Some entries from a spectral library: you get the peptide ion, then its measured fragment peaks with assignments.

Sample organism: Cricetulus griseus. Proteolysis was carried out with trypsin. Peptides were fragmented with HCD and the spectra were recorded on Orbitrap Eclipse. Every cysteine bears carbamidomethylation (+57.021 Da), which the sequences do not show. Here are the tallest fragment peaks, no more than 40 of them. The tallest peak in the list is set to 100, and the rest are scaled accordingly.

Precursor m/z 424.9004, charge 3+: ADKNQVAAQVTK
141.066 11
143.081 8 internal AA
147.112 16 y1
175.119 17
183.113 6
187.144 32
200.102 14 internal AQ
215.139 9
248.160 24 y2
265.140 15
271.141 20 internal AAQ
279.136 17 b5++
297.648 13
306.162 35
314.674 43
326.167 7
347.228 19 y3
365.223 10
370.208 7 internal QVAA
377.215 17
429.209 7 b4
446.236 12
458.259 19 y4-NH3
470.272 7 internal KNQV
475.287 8 y4
479.732 14
492.240 19
540.245 15 b5-NH3
546.324 39 y5
557.266 50 b5
563.761 7
572.275 6
572.779 8
593.287 10
601.328 10 y11++
617.360 100 y6
634.357 23
656.337 7 b6
706.376 8
821.397 10
Reliability: 0.99

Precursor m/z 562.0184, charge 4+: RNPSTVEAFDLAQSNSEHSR
173.128 51 internal TV-CO
175.118 35 y1
188.103 31 internal QS-CO
201.123 48 internal TV
216.098 35 internal QS
219.116 27 b4-H2O++
229.119 30 internal VE
319.175 24 b6-H2O++
334.140 24 internal AFD
390.209 21
454.303 76
456.726 37
464.202 27 y8-NH3++
491.261 47
505.249 36
508.232 31 y9++
538.275 52 b5-H2O
553.276 34
553.761 62
556.281 100 b5
580.331 28
622.287 39 y11++
627.357 24 a6
655.349 66 b6
661.257 49
695.816 40 y12++
696.326 49
729.342 23 y6
731.394 28
731.839 22
745.393 25
757.386 23
784.392 51 b7
816.356 79 y7
855.435 26 b8
908.452 65
912.441 45
922.431 26
944.418 41 y8
1015.445 41 y9
Reliability: 0.99

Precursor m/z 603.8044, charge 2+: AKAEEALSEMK
126.055 4
129.102 100 y1-H2O
130.086 7 y1-NH3
136.076 4
147.113 17 y1
155.118 7
171.076 5
175.119 5
189.086 10
199.071 14
200.103 7
200.139 23 b2
212.103 7
217.081 11
228.134 6
233.132 4
271.178 5 b3
278.153 13 y2
286.103 4
362.204 9
459.897 34
460.231 10
478.724 6
494.228 11 y4
564.264 4
568.286 20 y10++
586.275 7
607.309 5 y5
635.299 4
640.813 22
678.345 8 y6
680.336 6
689.340 66
743.389 9
807.387 12 y7
929.455 4 b9
936.430 23 y8
956.440 23
1007.468 72 y9
1060.507 4 b10
Reliability: 0.99